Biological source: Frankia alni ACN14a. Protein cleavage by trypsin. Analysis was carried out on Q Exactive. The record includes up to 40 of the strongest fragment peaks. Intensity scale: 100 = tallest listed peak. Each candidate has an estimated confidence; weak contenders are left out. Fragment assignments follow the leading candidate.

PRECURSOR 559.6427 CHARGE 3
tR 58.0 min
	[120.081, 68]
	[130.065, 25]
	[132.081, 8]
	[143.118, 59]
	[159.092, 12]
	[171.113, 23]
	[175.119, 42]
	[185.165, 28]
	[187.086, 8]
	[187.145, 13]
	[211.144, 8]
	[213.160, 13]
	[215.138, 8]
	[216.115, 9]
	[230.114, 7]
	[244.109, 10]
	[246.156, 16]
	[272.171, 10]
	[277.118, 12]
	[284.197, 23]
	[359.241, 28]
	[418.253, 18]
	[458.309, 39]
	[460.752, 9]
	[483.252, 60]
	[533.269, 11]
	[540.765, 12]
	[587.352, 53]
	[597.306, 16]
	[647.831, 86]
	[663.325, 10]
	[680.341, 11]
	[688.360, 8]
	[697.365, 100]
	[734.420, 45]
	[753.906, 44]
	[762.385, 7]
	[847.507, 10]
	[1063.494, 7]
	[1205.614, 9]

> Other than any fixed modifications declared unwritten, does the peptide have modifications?
No modification to report.

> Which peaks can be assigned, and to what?
175.119	y(1) +R
418.253	y(3) +SR
483.252	y(7)^2
540.765	y(8)^2 +D
597.306	y(9)^2 +L
647.831	y(10)^2 +T
697.365	y(11)^2 +V
753.906	y(12)^2 +I
171.113	b(2) +GL
284.197	b(3) +I
663.325	y(5)-NH3
762.385	y(6)-NH3
1063.494	y(8)-NH3
688.360	y(11)-H2O^2
143.118	a(2)
185.165	int IV-CO
187.145	int TL-CO
213.160	int IV
215.138	int TL
120.081	imm. F
159.092	imm. W

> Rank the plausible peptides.
1. GLIVTLDWVFDSRR [very high, 99%]
Further peaks fit a co-eluting peptide: GWTQDGGELFEVLAR (3+), giving b(2) 244.109, y(2) 246.156, y(3) 359.241, y(4) 458.309, y(5) 587.352, y(6) 734.420, y(7) 847.507, y(11) 1205.614